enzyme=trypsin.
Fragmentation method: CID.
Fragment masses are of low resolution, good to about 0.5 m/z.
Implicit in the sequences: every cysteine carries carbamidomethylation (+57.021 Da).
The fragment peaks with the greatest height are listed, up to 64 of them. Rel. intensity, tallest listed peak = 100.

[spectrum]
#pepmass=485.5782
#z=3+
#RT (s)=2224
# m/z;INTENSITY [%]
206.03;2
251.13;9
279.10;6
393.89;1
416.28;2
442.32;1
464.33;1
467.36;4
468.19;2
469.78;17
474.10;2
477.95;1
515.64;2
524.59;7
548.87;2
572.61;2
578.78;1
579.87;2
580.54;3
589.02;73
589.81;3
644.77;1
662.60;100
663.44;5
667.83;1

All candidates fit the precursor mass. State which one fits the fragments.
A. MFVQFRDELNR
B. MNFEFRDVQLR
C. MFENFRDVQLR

The answer is MFENFRDVQLR, option C.

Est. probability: 0.99
Fragment annotation: a2 (251.13), b2 (279.10), y7(2+) (467.36), y8(2+) (524.59), y9-H2O(2+) (579.87), y9(2+) (589.02), y10(2+) (662.60)